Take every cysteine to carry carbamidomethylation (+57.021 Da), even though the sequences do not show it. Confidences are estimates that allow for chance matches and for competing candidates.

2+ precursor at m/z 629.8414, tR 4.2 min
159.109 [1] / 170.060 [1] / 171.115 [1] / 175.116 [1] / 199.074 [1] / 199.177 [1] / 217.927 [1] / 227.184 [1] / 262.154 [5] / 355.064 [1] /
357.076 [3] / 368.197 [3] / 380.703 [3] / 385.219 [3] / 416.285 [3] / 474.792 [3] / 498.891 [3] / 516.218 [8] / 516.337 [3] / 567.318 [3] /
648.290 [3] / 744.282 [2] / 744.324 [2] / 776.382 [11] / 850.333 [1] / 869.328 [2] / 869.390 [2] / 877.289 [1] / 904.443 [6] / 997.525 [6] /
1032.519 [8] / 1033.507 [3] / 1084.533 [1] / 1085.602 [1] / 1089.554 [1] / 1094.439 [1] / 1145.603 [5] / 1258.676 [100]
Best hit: ILQQKQEESR - 0.99
Mods: none
Monoisotopic mass: 1257.6677 Da
Bond coverage: 7 of 9
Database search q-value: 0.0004
Residues the ladder does not order: Q6-E8
Annotation:
ion	m/z
precursor	1258.676
y6	776.382
y8	1032.519
y7	904.443
b8	997.525
y2	262.154
y9	1145.603
QQK internal	385.219
y5	648.290
y1	175.116
a2	199.177

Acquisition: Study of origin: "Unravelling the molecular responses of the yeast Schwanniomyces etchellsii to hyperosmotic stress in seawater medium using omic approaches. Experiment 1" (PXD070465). Conditions of this sample: organism: Schwanniomyces etchellsii; strain: CECT 11406; material: yeast cells. The sample was digested using trypsin. Instrument | TripleTOF 6600+.